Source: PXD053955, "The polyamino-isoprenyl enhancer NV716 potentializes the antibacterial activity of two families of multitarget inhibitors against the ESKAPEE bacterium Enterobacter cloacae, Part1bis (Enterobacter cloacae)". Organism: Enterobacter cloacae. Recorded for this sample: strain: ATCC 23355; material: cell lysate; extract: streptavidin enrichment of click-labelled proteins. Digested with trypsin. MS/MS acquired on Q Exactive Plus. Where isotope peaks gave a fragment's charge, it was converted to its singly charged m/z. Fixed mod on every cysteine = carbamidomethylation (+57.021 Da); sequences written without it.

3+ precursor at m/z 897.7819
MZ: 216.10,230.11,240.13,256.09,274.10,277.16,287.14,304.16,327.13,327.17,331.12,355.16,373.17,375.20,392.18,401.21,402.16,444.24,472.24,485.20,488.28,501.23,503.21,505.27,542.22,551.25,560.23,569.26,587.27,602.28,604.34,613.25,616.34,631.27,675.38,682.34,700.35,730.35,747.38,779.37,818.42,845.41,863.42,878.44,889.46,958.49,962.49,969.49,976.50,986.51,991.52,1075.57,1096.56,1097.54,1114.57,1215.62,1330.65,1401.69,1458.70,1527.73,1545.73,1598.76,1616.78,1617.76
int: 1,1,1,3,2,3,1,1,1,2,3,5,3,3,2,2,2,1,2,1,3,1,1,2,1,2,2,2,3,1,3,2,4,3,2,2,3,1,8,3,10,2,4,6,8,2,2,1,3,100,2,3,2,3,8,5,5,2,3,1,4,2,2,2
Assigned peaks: 216.10 (int ASG) | 230.11 (int TQ) | 240.13 (int PAA) | 256.09 (b3-H2O) | 274.10 (b3) | 277.16 (int IY) | 287.14 (y2-NH3) | 304.16 (y2) | 327.17 (int TQP) | 331.12 (int SGAD) | 355.16 (b4-H2O) | 373.17 (b4) | 375.20 (y3) | 392.18 (int DIY) | 401.21 (int DSVV) | 472.24 (b5) | 488.28 (y4) | 505.27 (int DIYL) | 569.26 (b6-H2O) | 587.27 (b6) | 616.34 (y5) | 682.34 (b7-H2O) | 700.35 (b7) | 747.38 (y6) | 818.42 (y7) | 845.41 (b8-H2O) | 863.42 (b8) | 889.46 (y8) | 958.49 (b9-H2O) | 969.49 (y9-NH3) | 976.50 (b9) | 986.51 (y9) | 1075.57 (b10) | 1096.56 (y10-H2O) | 1097.54 (y10-NH3) | 1114.57 (y10) | 1215.62 (y11) | 1330.65 (y12) | 1401.69 (y13) | 1458.70 (y14) | 1527.73 (y15-H2O) | 1545.73 (y15) | 1598.76 (y16-H2O) | 1616.78 (y16)
Rank 1: ADSVVDIYLVASGADTQPAAMQLAER
Reliability: 99%
Modifications: none
Monoisotopic mass: 2690.3221 Da
Precursor mass error: +0.6 ppm
Explained intensity: 85%
Cleavages seen: 22 of 25
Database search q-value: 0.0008
Protein's organism: Enterobacter cloacae
Observed mass: 2690.324 Da